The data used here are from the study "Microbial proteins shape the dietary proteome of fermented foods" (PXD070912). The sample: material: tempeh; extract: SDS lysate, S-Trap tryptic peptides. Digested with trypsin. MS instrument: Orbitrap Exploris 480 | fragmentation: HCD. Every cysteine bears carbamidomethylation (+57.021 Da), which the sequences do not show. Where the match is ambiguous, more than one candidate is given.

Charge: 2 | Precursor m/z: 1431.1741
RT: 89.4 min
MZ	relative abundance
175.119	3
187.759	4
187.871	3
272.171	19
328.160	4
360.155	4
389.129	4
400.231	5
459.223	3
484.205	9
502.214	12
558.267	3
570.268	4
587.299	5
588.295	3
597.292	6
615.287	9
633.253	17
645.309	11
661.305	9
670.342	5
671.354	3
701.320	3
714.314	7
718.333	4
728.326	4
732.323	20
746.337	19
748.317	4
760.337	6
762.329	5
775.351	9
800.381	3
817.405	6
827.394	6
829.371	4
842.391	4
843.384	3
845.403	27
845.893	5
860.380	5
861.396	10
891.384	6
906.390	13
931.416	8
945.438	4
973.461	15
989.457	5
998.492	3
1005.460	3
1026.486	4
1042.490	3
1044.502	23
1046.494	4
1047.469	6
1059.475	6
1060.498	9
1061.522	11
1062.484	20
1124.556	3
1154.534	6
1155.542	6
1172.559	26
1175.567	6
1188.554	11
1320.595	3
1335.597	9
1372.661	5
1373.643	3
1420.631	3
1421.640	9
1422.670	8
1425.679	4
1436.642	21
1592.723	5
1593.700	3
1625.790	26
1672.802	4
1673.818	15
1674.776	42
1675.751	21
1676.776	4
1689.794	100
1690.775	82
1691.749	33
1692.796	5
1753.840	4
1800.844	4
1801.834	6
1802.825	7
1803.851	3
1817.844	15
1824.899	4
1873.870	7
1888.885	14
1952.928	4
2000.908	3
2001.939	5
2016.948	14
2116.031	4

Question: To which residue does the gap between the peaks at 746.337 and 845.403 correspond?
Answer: The peaks are 99.066 apart, matching valine (V) with residue mass 99.068.

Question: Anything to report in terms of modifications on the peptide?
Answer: Affirmative: oxidation on M24.

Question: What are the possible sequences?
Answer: ISGEDLMVQAQPGVTCLGVMNGGM(+15.99)QPR
ID confidence: strong, 90%
Runners-up: ISGEDLMVQAQPGVTCLGVM(+15.99)NGGMQPR, very weak, 5%
The fragments leave the site open.

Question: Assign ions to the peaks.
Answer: 175.119 y(1) | 272.171 y(2) | 400.231 y(3) | 661.305 y(6) | 775.351 y(7) | 906.390 y(8) | 1005.460 y(9) | 1062.484 y(10) | 1175.567 y(11) | 1335.597 y(12) | 1436.642 y(13) | 1592.723 y(15) | 1689.794 y(16) | 1817.844 y(17) | 1888.885 y(18) | 2016.948 y(19) | 2116.031 y(20) | 502.214 b(5) | 746.337 b(7) | 845.403 b(8) | 973.461 b(9) | 1044.502 b(10) | 1172.559 b(11) | 842.391 y(8)-CH4SO | 1625.790 y(16)-CH4SO | 1753.840 y(17)-CH4SO | 484.205 b(5)-H2O | 597.292 b(6)-H2O | 728.326 b(7)-H2O | 827.394 b(8)-H2O | 1026.486 b(10)-H2O | 1154.534 b(11)-H2O | 1155.542 b(11)-NH3 | 1422.670 prec-NH3++ | 328.160 QAQ internal | 389.129 SGED internal | 459.223 DLMV internal

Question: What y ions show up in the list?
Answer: y1, y2, y3, y6, y7, y8, y9, y10, y11, y12, y13, y15, y16, y17, y18, y19 and y20.

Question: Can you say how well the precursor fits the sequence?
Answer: -0.1 ppm, based on a calculated m/z of 1431.1743.

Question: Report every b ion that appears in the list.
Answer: b5, b7, b8, b9, b10 and b11.

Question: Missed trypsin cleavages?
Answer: The peptide contains none.